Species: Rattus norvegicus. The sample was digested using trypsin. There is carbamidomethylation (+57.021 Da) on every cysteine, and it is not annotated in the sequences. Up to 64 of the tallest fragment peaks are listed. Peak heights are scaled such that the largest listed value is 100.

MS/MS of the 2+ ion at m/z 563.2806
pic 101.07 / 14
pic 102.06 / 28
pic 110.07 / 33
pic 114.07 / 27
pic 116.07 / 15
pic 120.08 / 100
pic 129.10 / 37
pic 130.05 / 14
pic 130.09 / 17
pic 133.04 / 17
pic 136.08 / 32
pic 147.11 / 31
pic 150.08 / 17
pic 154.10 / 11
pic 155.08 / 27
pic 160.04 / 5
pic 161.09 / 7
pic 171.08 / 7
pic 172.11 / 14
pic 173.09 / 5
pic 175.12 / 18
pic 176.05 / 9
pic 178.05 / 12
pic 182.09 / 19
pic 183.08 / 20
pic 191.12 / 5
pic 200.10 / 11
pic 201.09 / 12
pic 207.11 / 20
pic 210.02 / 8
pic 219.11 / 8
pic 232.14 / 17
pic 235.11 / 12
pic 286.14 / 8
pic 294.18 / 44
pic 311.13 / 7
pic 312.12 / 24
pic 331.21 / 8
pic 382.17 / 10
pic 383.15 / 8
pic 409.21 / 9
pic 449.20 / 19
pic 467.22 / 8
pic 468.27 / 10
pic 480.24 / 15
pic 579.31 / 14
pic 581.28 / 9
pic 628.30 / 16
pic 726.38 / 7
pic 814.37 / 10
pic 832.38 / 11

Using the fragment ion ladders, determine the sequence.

A neutral mass of 1124.547 Da follows from the precursor at m/z 563.2806 with charge 2+.

y series from the C-terminal end, starting value H2O + H+ (19.018):
y1 147.11: +128.09 = K
y2 294.18: +147.07 = F
y3 409.21: +115.03 = D
y4 480.24: +71.03 = A
y5 579.31: +99.07 = V
y6 726.38: +147.07 = F
Gap between the last y ion and the whole peptide (MH+): 399.17 = an unresolved gap

b ladder (N-terminus first), start = proton (1.007):
b2 200.10: +199.09 = a gap consistent with A + Q
b ion 832.38: +632.28 = an unresolved gap
MH+ minus water minus the last b ion: 275.16 = a gap consistent with F + K

From b 200.10, y 726.38 and the neutral mass: 200.08 = a gap consistent with A + E

From these steps alone: [199.09][200.08]FVADFK.

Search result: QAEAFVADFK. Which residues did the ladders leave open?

199.09: QA, 199.096 by calculation
200.08: EA, 200.080 by calculation
Its calculated mass is 1124.550 Da, and the precursor gives 1124.547.

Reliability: 99%
Assignments:
147.11  y1
294.18  y2
409.21  y3
480.24  y4
579.31  y5
726.38  y6
200.10  b2
832.38  b8
129.10  y1-H2O
130.09  y1-NH3
182.09  b2-H2O
183.08  b2-NH3
311.13  b3-H2O
312.12  b3-NH3
382.17  b4-H2O
383.15  b4-NH3
814.37  b8-H2O
101.07  a1
172.11  a2
173.09  AE-CO internal
191.12  AF-CO internal
201.09  AE internal
219.11  AF internal
286.14  VAD internal
102.06  E immonium
120.08  F immonium